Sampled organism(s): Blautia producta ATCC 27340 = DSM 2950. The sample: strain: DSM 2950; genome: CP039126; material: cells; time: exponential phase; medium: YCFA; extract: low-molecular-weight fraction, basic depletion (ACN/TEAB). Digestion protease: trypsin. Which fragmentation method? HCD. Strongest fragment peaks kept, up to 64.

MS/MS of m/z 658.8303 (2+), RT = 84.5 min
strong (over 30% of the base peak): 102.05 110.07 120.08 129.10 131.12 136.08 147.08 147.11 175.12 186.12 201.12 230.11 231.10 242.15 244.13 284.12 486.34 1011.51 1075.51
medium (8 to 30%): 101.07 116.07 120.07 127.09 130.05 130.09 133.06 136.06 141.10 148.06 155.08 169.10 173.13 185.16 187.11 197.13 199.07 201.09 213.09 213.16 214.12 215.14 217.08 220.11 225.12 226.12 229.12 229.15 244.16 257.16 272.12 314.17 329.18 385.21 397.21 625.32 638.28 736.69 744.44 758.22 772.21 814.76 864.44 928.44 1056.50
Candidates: {"LQFTDM[Oxidation]FGTLK": "90%"}
Formula: C60H93N13O18S
Precursor error: -1.7 ppm
Backbone bonds with an ion: 3 of 10
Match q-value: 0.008
Source protein: Glutamine synthetase (glnA, A0ABX6J968)
Species: Blautia producta
Neutral mass: 1315.646 Da
Residues the ladder does not order: L1-Q2, T4-L10
Peaks accounted for:
m/z 101.07: Q immonium
m/z 120.08: F immonium
m/z 129.10: y1-H2O
m/z 130.09: y1-NH3
m/z 147.11: y1
m/z 225.12: b2-NH3
m/z 242.15: b2
m/z 864.44: y8-CH4SO
m/z 928.44: y8
m/z 1011.51: y9-CH4SO
m/z 1075.51: y9